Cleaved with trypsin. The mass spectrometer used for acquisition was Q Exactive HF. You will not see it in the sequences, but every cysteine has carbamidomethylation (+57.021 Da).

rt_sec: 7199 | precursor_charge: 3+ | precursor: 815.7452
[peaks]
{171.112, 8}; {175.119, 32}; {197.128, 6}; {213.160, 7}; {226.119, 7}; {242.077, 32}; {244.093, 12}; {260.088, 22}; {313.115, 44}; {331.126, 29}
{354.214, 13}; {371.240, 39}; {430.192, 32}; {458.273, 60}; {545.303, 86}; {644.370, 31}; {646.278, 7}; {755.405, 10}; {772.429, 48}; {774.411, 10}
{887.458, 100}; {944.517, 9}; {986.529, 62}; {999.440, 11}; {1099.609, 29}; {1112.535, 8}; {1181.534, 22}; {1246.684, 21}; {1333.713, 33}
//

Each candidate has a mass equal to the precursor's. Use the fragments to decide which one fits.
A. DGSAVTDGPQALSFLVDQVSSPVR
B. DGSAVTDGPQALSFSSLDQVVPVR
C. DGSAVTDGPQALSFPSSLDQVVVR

A
Matched b and y fragment ions: 16 for A, 11 for B and 11 for C.

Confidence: confident, 99%
Fragment assignments: AV internal (171.112), y1 (175.119), PV internal (197.128), LV internal (213.160), PQ internal (226.119), b3-H2O (242.077), DQ internal (244.093), b3 (260.088), b4-H2O (313.115), b4 (331.126), y3-NH3 (354.214), y3 (371.240), b5 (430.192), y4 (458.273), y5 (545.303), y6 (644.370), y7-NH3 (755.405), y7 (772.429), y8 (887.458), y9 (986.529), b11 (999.440), y10 (1099.609), b12 (1112.535), b13-H2O (1181.534), y11 (1246.684), y12 (1333.713)